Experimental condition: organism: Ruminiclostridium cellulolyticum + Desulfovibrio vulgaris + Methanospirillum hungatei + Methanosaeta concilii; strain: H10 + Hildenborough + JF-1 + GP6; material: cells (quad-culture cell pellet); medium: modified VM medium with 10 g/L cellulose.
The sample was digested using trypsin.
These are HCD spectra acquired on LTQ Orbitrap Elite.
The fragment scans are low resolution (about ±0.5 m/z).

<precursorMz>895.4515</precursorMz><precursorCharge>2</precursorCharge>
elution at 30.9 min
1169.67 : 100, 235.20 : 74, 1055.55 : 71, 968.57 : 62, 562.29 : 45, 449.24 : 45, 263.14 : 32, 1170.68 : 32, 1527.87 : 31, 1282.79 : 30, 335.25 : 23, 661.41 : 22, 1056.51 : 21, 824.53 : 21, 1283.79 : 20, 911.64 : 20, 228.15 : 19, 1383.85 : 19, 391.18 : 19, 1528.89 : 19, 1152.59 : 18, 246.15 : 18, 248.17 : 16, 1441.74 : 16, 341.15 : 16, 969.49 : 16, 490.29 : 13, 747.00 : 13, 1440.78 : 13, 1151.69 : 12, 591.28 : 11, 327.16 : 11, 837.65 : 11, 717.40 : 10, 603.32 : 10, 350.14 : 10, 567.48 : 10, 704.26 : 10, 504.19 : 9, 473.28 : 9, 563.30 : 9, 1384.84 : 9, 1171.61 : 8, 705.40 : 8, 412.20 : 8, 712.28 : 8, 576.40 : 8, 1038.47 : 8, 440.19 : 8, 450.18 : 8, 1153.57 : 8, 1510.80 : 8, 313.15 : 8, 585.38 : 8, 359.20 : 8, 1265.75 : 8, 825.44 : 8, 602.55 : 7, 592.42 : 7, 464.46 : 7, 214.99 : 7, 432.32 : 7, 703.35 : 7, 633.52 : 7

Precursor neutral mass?
M = (m/z − 1.00728) × 2 = 1788.888 Da.

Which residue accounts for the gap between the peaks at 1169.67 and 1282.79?
Observed 113.12, residue mass 113.08, matched to leucine or isoleucine (L/I).

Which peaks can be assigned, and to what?
mz,ion
248.17,y2
335.25,y3
449.24,y4
562.29,y5
661.41,y6
824.53,y7
911.64,y8
968.57,y9
1055.55,y10
1169.67,y11
585.38,y11++
1282.79,y12
1383.85,y13
1440.78,y14
1527.87,y15
263.14,b2
350.14,b3
432.32,y4-NH3
1038.47,y10-NH3
1151.69,y11-H2O
1152.59,y11-NH3
576.40,y11-H2O++
1265.75,y12-NH3
1510.80,y15-NH3
490.29,b5-H2O
603.32,b6-H2O
717.40,b7-H2O
235.20,a2
450.18,y4 iso1
563.30,y5 iso1
825.44,y7 iso1
969.49,y9 iso1
1056.51,y10 iso1
1153.57,y11-NH3 iso1
1170.68,y11 iso1
1283.79,y12 iso1
1384.84,y13 iso1
1528.89,y15 iso1

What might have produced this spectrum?
VYSGTLNSGSYVLNSTK - 0.99

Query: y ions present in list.
y2, y3, y4, y5, y6, y7, y8, y9, y10, y11, y12, y13, y14 and y15.

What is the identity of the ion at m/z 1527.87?
Identity of m/z 1527.87: y15 - the last 15 residues (SGTLNSGSYVLNSTK), charge 1+.

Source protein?
Elongation factor G (fusA, B8I5N7, Ruminiclostridium cellulolyticum), residues 329 to 345.